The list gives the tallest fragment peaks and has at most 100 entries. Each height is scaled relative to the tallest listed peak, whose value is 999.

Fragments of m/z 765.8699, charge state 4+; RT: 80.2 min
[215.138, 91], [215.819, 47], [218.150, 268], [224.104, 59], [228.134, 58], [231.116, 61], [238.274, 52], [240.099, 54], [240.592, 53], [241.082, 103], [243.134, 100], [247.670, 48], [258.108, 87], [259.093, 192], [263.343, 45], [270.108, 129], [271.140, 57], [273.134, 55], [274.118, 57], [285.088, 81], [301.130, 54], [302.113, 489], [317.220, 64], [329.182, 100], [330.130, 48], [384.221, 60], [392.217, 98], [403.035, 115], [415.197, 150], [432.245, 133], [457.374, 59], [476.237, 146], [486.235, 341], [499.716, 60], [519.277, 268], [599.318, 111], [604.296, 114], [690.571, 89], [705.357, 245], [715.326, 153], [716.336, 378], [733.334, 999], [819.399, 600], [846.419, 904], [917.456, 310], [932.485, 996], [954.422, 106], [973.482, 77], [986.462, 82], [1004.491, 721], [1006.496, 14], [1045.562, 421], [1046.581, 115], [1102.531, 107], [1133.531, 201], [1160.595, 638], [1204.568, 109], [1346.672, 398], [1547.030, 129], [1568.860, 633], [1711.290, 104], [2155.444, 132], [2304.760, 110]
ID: [+57.0215]-RLEMEKEELQAALEEAESALEQEEAK (0.35)
Ion assignments: y6 733.334; y7 846.419; y9 1004.491; b5 716.336; y8 917.456; y2 218.150; y10 1133.531; y6-H2O 715.326; y7-NH3++ 415.197; y4 476.237; y5 604.296; y11 1204.568; b8 1102.531; y3-H2O 329.182; b7 973.482; int(LQAA) 384.221; int(QAA) 271.140; int(EEA) 330.130

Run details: The sample under study is from Schistosoma mansoni. Sample details: material: esophageal fragment; time: adult, 45 days after mouse infection. Digested with trypsin.